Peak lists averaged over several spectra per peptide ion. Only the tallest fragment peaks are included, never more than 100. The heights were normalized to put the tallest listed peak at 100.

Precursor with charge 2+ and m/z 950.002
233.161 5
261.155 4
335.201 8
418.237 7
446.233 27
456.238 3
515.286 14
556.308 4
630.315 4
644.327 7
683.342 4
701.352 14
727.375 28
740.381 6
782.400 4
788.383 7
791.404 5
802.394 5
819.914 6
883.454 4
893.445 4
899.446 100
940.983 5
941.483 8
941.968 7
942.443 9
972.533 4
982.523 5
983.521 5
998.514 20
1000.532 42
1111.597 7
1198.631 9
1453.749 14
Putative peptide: LFGQPSASLVPSAEPAATR (secure, 99%)
Mods: none
Formula: C84H135N23O27
Calculated monoisotopic mass: 1897.9898 Da
Share of listed intensity explained: 92%
Bond coverage: 13 of 18
Peak annotations: {"y4": 418.237, "y5 +P": 515.286, "y6 +E": 644.327, "y8 +SA": 802.394, "y9 +P": 899.446, "y10 +V": 998.514, "y11 +L": 1111.597, "y12 +S": 1198.631, "y15 +PSA": 1453.749, "y15^2": 727.375, "y16^2 +Q": 791.404, "y17^2 +G": 819.914, "y18^2 +F": 893.445, "b2 +LF": 261.155, "b4 +GQ": 446.233, "b6 +PS": 630.315, "b7 +A": 701.352, "b8 +S": 788.383, "b10 +LV": 1000.532, "y16-H2O^2": 782.400, "b7-H2O": 683.342, "b9-H2O": 883.454, "b10-H2O": 982.523, "a2": 233.161, "a10": 972.533, "parent-H2O^2": 940.983, "parent-NH3^2": 941.483, "int(PSASL)": 456.238, "b10-H2O iso1": 983.521}

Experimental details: Species: Zea mays. The experiment used CID for fragmentation.